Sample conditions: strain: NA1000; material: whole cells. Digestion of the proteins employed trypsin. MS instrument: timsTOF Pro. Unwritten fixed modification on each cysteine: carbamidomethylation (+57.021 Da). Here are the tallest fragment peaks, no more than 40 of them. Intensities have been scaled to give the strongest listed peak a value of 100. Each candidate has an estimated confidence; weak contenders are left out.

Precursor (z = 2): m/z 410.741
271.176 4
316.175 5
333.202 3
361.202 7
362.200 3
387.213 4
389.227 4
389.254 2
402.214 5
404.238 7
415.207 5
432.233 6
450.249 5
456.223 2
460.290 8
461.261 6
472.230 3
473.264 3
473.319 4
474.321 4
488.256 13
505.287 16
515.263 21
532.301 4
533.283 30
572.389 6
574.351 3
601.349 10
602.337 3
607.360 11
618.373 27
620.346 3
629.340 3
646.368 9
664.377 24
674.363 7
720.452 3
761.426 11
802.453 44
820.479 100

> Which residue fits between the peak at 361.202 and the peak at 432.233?
Observed difference: 71.031. Matching residue: alanine (A). Residue mass: 71.037.

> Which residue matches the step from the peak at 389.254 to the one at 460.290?
Between the peaks lies a gap of 71.036, matching alanine (A), for which the residue mass is 71.037.

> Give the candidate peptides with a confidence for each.
RGFATLR
Assignment confidence: confident

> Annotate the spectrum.
y2-NH3: 271.176
a3: 333.202
b3: 361.202
y3: 389.254
b4-NH3: 415.207
b4: 432.233
y4: 460.290
a5: 505.287
b5-H2O: 515.263
b5: 533.283
y5: 607.360
a6: 618.373
b6-NH3: 629.340
b6: 646.368
y6: 664.377
prec: 820.479

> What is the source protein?
Alpha/beta hydrolase family protein (CCNA_01943, A0A0H3C8L2), residues 56 to 62.

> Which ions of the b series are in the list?
b3, b4, b5 and b6.